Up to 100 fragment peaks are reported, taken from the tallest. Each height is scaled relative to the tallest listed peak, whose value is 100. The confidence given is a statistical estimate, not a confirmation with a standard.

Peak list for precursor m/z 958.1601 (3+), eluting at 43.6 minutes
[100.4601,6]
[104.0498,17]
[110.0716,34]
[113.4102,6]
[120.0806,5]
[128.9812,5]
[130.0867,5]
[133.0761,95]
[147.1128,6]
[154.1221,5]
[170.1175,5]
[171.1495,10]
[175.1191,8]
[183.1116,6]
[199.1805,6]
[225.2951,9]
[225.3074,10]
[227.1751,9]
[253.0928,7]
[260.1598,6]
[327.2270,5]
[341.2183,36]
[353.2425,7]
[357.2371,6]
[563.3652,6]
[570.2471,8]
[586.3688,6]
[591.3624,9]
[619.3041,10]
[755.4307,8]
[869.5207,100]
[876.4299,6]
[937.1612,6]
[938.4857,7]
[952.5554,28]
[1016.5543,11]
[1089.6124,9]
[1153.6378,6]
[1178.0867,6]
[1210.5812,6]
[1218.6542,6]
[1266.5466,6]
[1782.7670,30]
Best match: LLNLHDLDVSDNQLEHM[Oxidation]PSVIQGLR (90%)
Modifications: oxidation on M17; Calculated mass: 2871.4549 Da; Explained intensity: 46%; Bond coverage: 7 of 24; From protein: Vasorin (Vasn, Q9CZT5); Precursor neutral mass: 2871.458 Da; Residues the ladder does not order: L4-H5, D6-H16, P18-V20, I21-L24
Interpreted peaks: imm H 110.07, y1 175.12, a2 199.18, b2 227.18, b3 341.22, a5 563.37, y5 586.37, b5 591.36, y8 869.52, y9-CH4SO 952.56, y9 1016.55, y10-CH4SO 1089.61, y11-CH4SO 1218.65

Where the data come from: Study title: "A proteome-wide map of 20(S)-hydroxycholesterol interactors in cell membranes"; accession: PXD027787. Organism: Mus musculus. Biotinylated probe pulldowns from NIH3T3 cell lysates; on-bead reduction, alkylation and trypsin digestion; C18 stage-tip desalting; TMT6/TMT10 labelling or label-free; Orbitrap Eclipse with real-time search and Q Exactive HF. The sample: strain: NIH3T3; material: cell lysate; extract: biotinylated 20(S)-hydroxycholesterol probe pulldown. Cleaved with trypsin. The spectra were recorded with HCD fragmentation.